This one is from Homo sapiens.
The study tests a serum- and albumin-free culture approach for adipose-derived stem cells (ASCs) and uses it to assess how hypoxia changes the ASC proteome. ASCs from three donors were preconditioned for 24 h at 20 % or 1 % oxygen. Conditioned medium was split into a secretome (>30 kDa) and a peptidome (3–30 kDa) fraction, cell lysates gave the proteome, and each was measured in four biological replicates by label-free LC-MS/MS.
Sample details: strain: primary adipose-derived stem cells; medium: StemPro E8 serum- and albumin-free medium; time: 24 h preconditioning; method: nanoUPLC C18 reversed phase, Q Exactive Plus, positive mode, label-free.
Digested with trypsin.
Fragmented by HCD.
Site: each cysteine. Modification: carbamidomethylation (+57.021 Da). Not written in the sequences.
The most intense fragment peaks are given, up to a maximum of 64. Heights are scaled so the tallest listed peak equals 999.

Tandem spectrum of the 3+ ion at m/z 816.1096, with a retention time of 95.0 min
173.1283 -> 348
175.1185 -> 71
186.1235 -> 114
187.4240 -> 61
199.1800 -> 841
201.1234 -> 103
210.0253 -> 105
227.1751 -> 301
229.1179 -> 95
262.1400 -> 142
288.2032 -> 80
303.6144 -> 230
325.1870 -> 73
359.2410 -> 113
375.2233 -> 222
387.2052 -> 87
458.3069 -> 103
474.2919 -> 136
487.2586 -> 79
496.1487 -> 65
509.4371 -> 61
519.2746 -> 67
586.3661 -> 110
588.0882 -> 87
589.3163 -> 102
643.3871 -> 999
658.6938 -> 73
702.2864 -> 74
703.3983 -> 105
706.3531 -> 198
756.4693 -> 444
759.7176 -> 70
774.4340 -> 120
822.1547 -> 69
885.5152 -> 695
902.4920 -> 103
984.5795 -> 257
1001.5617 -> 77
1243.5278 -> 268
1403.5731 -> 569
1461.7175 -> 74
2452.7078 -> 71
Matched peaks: 175.1185: y1 +R; 288.2032: y2 +L; 359.2410: y3 +A; 458.3069: y4 +V; 586.3661: y5 +Q; 643.3871: y6 +G; 756.4693: y7 +L; 885.5152: y8 +E; 984.5795: y9 +V; 186.1235: b2 +GK; 1461.7175: b13; 325.1870: int(PVQ)
Sequences that fit: {"GKFPVQLENVDSFVELGQVALR as its M+1 isotope": "90%"}
Mods: none; Bond coverage: 10 of 21; From protein: Nicastrin (NCSTN, Q92542)